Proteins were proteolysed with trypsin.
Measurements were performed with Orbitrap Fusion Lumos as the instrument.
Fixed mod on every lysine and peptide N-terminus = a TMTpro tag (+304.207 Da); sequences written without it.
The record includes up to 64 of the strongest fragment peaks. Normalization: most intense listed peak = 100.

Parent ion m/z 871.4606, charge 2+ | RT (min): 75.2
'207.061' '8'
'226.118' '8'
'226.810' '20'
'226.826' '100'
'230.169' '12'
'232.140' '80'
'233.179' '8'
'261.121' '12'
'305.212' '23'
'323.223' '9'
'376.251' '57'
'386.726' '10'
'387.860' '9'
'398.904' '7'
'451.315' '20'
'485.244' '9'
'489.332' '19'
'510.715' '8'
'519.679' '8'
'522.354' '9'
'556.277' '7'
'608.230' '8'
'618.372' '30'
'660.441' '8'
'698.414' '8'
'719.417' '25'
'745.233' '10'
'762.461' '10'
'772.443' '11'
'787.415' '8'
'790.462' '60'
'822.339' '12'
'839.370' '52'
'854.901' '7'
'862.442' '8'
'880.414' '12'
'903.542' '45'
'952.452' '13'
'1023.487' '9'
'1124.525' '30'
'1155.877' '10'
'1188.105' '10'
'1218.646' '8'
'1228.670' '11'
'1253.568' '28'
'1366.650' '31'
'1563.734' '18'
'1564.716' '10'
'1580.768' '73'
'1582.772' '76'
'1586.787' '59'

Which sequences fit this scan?
  ALETALPYMTDGR - 99%

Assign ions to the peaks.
{"232.140": "y2", "261.121": "int(PY)", "305.212": "cleaved tag", "376.251": "b1", "489.332": "b2", "608.230": "int(PYMTD)", "618.372": "b3", "719.417": "b4", "762.461": "a5", "772.443": "b5-H2O", "790.462": "b5", "822.339": "y7-NH3", "839.370": "y7", "862.442": "prec-H2O++", "903.542": "b6", "952.452": "y8", "1023.487": "y9", "1124.525": "y10", "1253.568": "y11", "1366.650": "y12"}

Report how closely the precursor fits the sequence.
Calc. m/z 871.4593, error +1.5 ppm.